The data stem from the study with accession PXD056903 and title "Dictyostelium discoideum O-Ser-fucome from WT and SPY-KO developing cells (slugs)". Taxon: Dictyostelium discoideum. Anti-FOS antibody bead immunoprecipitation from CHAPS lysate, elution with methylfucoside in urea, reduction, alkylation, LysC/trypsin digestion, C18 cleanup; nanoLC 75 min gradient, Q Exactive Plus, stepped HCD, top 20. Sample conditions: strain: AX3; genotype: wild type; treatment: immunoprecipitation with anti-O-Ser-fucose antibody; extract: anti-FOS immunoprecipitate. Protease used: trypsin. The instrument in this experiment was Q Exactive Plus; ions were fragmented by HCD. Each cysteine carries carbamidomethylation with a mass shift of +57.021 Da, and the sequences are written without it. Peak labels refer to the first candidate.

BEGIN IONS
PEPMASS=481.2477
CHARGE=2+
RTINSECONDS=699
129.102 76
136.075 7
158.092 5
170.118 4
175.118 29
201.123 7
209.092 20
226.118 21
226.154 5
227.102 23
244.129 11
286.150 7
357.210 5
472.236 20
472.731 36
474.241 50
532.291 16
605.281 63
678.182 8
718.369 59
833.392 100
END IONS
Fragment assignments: y1 175.118, y4 474.241, y5 605.281, y6 718.369, y7 833.392, b2 244.129, b3 357.210, y1-NH3 158.092, y2-NH3 286.150, b2-H2O 226.118, b2-NH3 227.102, p-NH3 2+ 472.731
What it could be:
  KDIMGNQR (0.99)
Mods: none | Precursor error: -0.3 ppm | Backbone bonds with an ion: 5 of 7 | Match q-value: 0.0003 | Neutral mass: 960.481 Da | Order not shown by the fragments: G5-Q7